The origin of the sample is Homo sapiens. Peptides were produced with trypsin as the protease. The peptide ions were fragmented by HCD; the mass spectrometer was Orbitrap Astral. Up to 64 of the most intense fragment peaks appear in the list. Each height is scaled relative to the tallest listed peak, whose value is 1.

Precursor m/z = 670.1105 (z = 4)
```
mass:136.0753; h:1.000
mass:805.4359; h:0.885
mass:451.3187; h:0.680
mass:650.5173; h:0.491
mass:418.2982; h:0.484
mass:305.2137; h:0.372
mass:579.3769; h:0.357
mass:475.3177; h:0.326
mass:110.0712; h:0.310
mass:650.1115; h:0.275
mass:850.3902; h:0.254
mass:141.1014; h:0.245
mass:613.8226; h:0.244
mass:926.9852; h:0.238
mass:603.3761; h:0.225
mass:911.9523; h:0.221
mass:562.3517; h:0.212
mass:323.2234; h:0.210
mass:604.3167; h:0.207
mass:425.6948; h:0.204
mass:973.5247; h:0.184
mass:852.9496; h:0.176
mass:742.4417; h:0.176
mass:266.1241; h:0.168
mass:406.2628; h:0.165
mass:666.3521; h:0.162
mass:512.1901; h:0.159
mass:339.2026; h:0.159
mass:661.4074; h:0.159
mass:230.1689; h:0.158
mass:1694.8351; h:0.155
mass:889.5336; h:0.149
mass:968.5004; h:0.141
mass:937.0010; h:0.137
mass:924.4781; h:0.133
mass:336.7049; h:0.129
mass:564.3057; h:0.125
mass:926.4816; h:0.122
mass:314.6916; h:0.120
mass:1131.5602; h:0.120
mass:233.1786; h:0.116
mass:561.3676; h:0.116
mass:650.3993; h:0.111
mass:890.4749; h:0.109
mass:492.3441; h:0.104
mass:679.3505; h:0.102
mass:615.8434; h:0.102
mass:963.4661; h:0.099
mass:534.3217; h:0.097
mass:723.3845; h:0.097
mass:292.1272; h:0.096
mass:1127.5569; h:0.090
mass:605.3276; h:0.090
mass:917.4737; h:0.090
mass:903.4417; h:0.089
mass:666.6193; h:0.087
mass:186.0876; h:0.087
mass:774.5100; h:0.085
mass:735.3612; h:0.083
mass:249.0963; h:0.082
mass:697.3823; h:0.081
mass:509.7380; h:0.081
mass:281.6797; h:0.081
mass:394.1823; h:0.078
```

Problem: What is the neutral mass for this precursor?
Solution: 2676.413 Da. Working: subtract the proton mass 1.00728 from the m/z, then multiply by 4.

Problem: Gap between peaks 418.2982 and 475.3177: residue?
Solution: Gap 57.0195: glycine (G), residue mass 57.0215.

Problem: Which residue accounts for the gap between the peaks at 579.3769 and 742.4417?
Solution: Difference 163.0648, in line with tyrosine (Y) (residue mass 163.0633).

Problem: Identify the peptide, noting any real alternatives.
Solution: (tmtpro)-LGQSDPAPLQHQMDIYQK(tmtpro) - 99%

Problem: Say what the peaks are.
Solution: immonium Y 136.0753 | b5 805.4359 | y1 451.3187 | b1 418.2982 | cleaved tag 305.2137 | y2 579.3769 | b2 475.3177 | immonium H 110.0712 | b3 603.3761 | b14++ 911.9523 | y2-NH3 562.3517 | int(PLQHQ) 604.3167 | b7 973.5247 | y11++ 852.9496 | y3 742.4417 | int(QH) 266.1241 | int(HQMD) 512.1901 | int(PLQ) 339.2026 | b15++ 968.5004 | y13++ 937.0010 | y2-H2O 561.3676 | int(YQ) 292.1272 | b14-NH3++ 903.4417 | int(GQ) 186.0876 | int(PLQHQM) 735.3612 | y2-NH3++ 281.6797 | int(QHQ) 394.1823

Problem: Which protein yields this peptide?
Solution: Transketolase (TKT, P29401), residues 187 to 204.

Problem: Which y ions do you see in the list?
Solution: y1, y2, y3, y11 and y13.

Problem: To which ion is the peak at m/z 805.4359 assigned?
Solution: The peak at m/z 805.4359 comes from b5, that is, the first 5 residues (LGQSD), charge 1+.